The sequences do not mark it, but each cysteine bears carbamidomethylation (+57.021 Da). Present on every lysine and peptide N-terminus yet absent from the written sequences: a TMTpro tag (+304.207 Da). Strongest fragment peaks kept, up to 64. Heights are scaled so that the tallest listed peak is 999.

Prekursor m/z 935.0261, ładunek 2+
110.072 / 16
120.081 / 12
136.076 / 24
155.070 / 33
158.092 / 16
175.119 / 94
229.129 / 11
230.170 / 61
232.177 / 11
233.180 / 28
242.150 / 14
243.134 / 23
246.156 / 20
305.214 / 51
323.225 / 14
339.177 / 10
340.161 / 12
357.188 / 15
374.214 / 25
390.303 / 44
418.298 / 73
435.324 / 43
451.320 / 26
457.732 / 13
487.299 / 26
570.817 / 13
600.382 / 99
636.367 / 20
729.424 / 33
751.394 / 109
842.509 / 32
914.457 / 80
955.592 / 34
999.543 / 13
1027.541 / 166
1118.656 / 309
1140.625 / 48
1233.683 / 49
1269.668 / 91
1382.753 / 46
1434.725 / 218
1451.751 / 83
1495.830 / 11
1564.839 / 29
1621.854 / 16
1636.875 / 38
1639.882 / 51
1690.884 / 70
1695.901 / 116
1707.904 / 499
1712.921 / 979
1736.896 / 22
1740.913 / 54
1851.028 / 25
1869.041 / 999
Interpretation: LW(diox)DYLLELLQAR
Match confidence: probable
Mods: dioxidation on W2 | Explained intensity: 56% | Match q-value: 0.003 | Protein: Spectrin beta chain, erythrocytic-like (LOC103067093, A0A9F2WA83) | Residues: 230-241 | Observed mass: 1868.038 Da
Peak labels: 136.08: imm Y | 158.09: y1-NH3 | 175.12: y1 | 229.13: y2-NH3 | 246.16: y2 | 305.21: cleaved tag | 357.19: y3-NH3 | 374.21: y3 | 390.30: a1 | 418.30: b1 | 487.30: y4 | 600.38: y5 | 636.37: b2 | 729.42: y6 | 751.39: b3 | 842.51: y7 | 914.46: b4 | 955.59: y8 | 999.54: a5 | 1027.54: b5 | 1118.66: y9 | 1140.63: b6 | 1233.68: y10 | 1269.67: b7 | 1382.75: b8 | 1434.73: y11-NH3 | 1451.75: y11 | 1495.83: b9 | 1869.04: precursor

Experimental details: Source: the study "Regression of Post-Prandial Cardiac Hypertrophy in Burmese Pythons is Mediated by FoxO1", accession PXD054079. The origin of the sample is Python bivittatus. Sample details: material: heart ventricle tissue; mixed: pooled feeding timepoints (TMT multiplex). Proteins were cut into peptides with trypsin. Spectrometer: Q Exactive HF-X. Where isotope peaks gave a fragment's charge, it was converted to its singly charged m/z.